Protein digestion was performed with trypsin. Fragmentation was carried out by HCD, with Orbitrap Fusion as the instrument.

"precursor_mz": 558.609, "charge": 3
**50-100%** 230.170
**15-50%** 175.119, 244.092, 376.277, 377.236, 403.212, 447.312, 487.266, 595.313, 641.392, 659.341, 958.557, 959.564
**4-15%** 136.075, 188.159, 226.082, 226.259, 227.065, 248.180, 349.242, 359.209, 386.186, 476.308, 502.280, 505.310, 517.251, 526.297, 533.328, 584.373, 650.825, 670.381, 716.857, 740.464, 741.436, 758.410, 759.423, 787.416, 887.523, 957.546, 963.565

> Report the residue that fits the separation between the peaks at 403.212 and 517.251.
It works out to 114.039, which fits asparagine (N) (residue mass 114.043).

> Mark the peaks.
y1 175.119 | cleaved tag 230.170 | y3-NH3 386.186 | y3 403.212 | y6^2 502.280 | y4 517.251 | y8^2 595.313 | y9-NH3^2 650.825 | y9^2 659.341 | y10^2 716.857

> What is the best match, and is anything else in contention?
  [Acetyl]-AQDQGEK[TMT6plex]ENPMR (99%)

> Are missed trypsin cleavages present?
n = 1; after K7.

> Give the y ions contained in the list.
y1, y3, y4, y6, y8, y9 and y10.